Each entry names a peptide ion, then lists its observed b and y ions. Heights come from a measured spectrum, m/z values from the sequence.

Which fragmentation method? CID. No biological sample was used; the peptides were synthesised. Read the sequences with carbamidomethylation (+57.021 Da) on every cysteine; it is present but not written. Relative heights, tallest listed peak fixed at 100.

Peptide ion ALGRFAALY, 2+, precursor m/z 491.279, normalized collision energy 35
add_peak(182.081, 32) = y1
add_peak(185.128, 5) = b2
add_peak(295.165, 18) = y2
add_peak(344.200, 5) = b7(2+)
add_peak(366.202, 5) = y3
add_peak(398.251, 3) = b4
add_peak(399.219, 2) = y7(2+)
add_peak(400.742, 47) = b8(2+)
add_peak(437.239, 2) = y4
add_peak(455.761, 4) = y8(2+)
add_peak(545.319, 2) = b5
add_peak(584.308, 2) = y5
add_peak(616.357, 18) = b6
add_peak(687.394, 44) = b7
add_peak(797.430, 17) = y7
add_peak(800.478, 100) = b8

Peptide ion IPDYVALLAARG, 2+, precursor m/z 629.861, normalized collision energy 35
add_peak(211.144, 5) = b2
add_peak(232.140, 4) = y2
add_peak(303.178, 14) = y3
add_peak(326.171, 8) = b3
add_peak(374.215, 45) = y4
add_peak(385.748, 1) = y8(2+)
add_peak(467.279, 4) = y9(2+)
add_peak(487.299, 48) = y5
add_peak(489.234, 15) = b4
add_peak(524.793, 2) = y10(2+)
add_peak(573.319, 91) = y11(2+)
add_peak(588.303, 27) = b5
add_peak(592.345, 47) = b11(2+)
add_peak(600.383, 43) = y6
add_peak(659.340, 26) = b6
add_peak(671.420, 100) = y7
add_peak(770.488, 50) = y8
add_peak(772.424, 33) = b7
add_peak(885.508, 16) = b8
add_peak(933.552, 21) = y9
add_peak(956.545, 6) = b9
add_peak(1027.582, 4) = b10
add_peak(1048.579, 32) = y10
add_peak(1145.631, 17) = y11

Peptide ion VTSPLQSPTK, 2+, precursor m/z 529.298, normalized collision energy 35
add_peak(201.123, 18) = b2
add_peak(280.656, 6) = y5(2+)
add_peak(288.155, 2) = b3
add_peak(345.213, 4) = y3
add_peak(385.208, 4) = b4
add_peak(385.724, 18) = y7(2+)
add_peak(429.240, 80) = y8(2+)
add_peak(432.245, 12) = y4
add_peak(479.764, 14) = y9(2+)
add_peak(498.292, 10) = b5
add_peak(560.304, 10) = y5
add_peak(626.351, 6) = b6
add_peak(673.388, 4) = y6
add_peak(770.441, 59) = y7
add_peak(857.473, 100) = y8
add_peak(911.483, 4) = b9
add_peak(958.520, 4) = y9

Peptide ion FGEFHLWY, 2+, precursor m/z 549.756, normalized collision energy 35
add_peak(182.081, 31) = y1
add_peak(205.097, 8) = b2
add_peak(334.140, 7) = b3
add_peak(366.179, 1) = b6(2+)
add_peak(368.160, 14) = y2
add_peak(447.711, 1) = y6(2+)
add_peak(459.219, 58) = b7(2+)
add_peak(481.245, 7) = y3
add_peak(618.303, 18) = y4
add_peak(731.351, 25) = b6
add_peak(765.372, 12) = y5
add_peak(894.414, 11) = y6
add_peak(917.430, 100) = b7
add_peak(951.436, 13) = y7